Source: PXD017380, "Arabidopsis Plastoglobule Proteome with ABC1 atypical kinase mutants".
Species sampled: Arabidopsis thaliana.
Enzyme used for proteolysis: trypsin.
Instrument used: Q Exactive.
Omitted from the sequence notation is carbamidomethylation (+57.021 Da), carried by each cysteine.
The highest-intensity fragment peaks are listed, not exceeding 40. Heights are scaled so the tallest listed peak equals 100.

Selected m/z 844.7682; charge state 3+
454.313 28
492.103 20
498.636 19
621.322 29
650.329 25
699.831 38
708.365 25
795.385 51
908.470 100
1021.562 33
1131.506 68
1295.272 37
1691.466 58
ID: DTTEEQKNANPVALLLSSAMMLR (90%)
Modified residues: none | Molecular formula: C106H182N30O37S2 | Theoretical neutral mass: 2531.2724 Da | Precursor error: +4.1 ppm | Bond coverage: 7 of 22 | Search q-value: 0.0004 | Observed mass: 2531.283 Da | Stretches of unproven order: D1-N10, P11-A13, A19-R23
Fragment ions: 621.322: y5 | 699.831: b13 2+ | 708.365: y6 | 795.385: y7 | 908.470: y8 | 1021.562: y9 | 1131.506: b10